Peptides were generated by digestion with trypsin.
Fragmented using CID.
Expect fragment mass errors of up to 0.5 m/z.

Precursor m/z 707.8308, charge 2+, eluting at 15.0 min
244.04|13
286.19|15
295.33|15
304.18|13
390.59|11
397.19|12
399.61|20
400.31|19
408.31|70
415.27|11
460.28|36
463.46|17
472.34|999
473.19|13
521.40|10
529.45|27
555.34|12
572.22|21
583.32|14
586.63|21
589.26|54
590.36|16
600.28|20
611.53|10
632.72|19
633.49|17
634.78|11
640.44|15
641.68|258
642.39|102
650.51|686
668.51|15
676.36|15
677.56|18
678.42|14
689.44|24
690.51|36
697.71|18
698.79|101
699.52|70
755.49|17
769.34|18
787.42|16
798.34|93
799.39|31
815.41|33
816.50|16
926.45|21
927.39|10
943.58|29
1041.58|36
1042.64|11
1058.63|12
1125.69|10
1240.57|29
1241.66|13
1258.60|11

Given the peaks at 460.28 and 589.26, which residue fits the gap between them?
They sit 128.98 apart, and that matches glutamate (E) (residue mass 129.04).

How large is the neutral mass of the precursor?
From (m/z − 1.00728) × 2 we get 1413.647 Da.

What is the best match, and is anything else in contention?
DQIDGAPEERER (almost certain, 99%)

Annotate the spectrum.
y3 at 460.28 | y4 at 589.26 | y6 at 815.41 | y6^2+ at 408.31 | y8 at 943.58 | y11^2+ at 650.51 | b6 at 600.28 | b11 at 1240.57 | y8-17 at 926.45 | y9-17 at 1041.58 | y8^2+ or b4 at 472.34 | a8 or y6-17 at 798.34 | prec-18^2+ at 698.79 | y4 13C at 590.36 | y6 13C at 816.50 | y8-17 13C at 927.39 | y9-17 13C at 1042.64 | b11 13C at 1241.66